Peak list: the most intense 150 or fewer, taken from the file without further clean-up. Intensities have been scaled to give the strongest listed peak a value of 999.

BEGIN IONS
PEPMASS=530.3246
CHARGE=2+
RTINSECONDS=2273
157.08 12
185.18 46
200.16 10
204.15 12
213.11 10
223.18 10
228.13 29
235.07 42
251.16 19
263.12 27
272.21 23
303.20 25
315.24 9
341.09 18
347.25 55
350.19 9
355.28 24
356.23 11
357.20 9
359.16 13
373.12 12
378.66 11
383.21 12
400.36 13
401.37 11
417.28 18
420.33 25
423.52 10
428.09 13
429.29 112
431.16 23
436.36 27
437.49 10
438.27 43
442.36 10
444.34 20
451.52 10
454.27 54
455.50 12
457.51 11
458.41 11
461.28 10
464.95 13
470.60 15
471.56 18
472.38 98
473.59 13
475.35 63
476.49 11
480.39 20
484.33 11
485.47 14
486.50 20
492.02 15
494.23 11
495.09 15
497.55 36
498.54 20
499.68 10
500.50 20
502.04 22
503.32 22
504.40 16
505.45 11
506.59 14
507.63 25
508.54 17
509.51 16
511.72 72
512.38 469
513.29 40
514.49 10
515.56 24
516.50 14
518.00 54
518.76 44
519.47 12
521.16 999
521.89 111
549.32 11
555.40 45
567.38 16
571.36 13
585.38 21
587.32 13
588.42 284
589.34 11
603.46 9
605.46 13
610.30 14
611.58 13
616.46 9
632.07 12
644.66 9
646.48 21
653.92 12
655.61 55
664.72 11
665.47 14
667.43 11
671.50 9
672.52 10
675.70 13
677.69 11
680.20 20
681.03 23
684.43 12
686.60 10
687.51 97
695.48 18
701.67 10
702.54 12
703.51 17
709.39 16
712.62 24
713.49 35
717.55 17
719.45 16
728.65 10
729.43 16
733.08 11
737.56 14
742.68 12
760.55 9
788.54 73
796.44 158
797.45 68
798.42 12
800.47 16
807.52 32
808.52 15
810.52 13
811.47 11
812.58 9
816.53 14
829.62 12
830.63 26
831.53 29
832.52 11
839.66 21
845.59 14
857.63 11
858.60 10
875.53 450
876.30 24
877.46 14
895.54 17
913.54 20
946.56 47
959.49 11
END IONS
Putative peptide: IASTVIQSLK
Confidence in the match: high
Modified residues: none; Elemental formula: C47H86N12O15; Bond coverage: 8 of 9; Protein match: Biotin carboxylase (SAMN02745229_03166, A0A1M6BJ44); Organism: Butyrivibrio fibrisolvens; Observed mass: 1058.635 Da
Fragment annotation:
b2: 185.18
b3: 272.21
y3: 347.25
b4-H2O: 355.28
y8-H2O^2: 429.29
y8^2: 438.27
b5-H2O: 454.27
b5: 472.38
y4: 475.35
y4+i: 476.49
precursor-H2O^2: 521.16
b6: 585.38
y5: 588.42
y5+i: 589.34
y6: 687.51
b7: 713.49
y7: 788.54
y8: 875.53
b9: 913.54
y9: 946.56

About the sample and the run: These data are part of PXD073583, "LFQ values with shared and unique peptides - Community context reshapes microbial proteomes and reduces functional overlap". Conditions of this sample: medium: YCFA medium. The enzyme used for digestion was trypsin. For these spectra the fragmentation method was CID. Expect fragment mass errors of up to 0.5 m/z.